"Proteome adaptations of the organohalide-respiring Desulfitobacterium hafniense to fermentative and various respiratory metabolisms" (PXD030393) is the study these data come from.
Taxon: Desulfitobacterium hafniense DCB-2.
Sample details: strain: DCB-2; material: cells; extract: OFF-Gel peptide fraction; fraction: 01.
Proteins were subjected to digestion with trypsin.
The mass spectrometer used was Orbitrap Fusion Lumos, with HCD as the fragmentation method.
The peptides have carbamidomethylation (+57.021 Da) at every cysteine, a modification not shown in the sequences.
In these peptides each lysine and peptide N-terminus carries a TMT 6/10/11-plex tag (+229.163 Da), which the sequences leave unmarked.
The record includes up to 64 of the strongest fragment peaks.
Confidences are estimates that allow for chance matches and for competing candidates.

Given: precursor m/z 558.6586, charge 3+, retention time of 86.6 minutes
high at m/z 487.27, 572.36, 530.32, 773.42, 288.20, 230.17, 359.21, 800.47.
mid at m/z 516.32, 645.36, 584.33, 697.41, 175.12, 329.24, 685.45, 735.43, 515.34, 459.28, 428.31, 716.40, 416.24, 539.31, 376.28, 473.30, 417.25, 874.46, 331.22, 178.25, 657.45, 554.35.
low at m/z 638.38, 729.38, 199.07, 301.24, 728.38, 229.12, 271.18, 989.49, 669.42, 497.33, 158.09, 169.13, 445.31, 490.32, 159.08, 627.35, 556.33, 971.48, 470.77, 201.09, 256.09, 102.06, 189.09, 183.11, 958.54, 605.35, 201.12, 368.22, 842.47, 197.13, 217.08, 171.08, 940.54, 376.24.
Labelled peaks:
| m/z | ion |
|---|---|
| 102.06 | imm. E |
| 230.17 | tag ion |
| 368.22 | y4++ |
| 376.28 | y1+ |
| 416.24 | b2+ |
| 539.31 | y2+ |
| 556.33 | a4+ |
| 584.33 | b4+ |
| 638.38 | y3+ |
| 669.42 | a5+ |
| 697.41 | b5+ |
| 735.43 | y4+ |
Interpretation: ADPAIIEPVM[+31.9898]K - low